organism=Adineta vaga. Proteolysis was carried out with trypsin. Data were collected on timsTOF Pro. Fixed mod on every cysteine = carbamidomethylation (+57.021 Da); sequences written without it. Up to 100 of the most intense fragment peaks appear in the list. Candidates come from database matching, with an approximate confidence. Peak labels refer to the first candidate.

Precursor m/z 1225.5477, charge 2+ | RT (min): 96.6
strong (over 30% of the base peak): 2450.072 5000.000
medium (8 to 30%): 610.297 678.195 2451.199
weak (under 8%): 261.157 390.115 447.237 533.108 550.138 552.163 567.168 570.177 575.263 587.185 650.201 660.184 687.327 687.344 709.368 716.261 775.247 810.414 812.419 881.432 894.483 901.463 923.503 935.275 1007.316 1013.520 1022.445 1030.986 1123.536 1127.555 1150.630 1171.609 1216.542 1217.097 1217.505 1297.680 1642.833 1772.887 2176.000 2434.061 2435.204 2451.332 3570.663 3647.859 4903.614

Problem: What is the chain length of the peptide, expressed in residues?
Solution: A total of 19 residues.

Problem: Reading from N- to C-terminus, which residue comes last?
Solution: Lysine, K.

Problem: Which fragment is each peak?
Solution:
261.157 → y2
390.115 → b3
447.237 → y3
533.108 → b4-NH3
550.138 → b4
610.297 → y4
650.201 → a5
660.184 → b5-H2O
678.195 → b5
709.368 → y5
775.247 → b6
810.414 → y6
923.503 → y7
935.275 → b7
1030.986 → y16++
1150.630 → y9
1216.542 → precursor-H2O++
1297.680 → y10
1772.887 → y14
2176.000 → y17
2450.072 → precursor

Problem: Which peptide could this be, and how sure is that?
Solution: CNDCQPCAFFNLLTVYWNK - almost certain

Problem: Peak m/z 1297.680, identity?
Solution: The ion at m/z 1297.680 is y10, corresponding to the last 10 residues (FNLLTVYWNK), charge 1+.

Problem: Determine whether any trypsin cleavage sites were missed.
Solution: The peptide contains none.

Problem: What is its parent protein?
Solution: AAA+ ATPase domain-containing protein (EDS130_LOCUS8074, A0A813XL64, Adineta ricciae), residues 954 to 972; it is shared, with other genes numbering 8.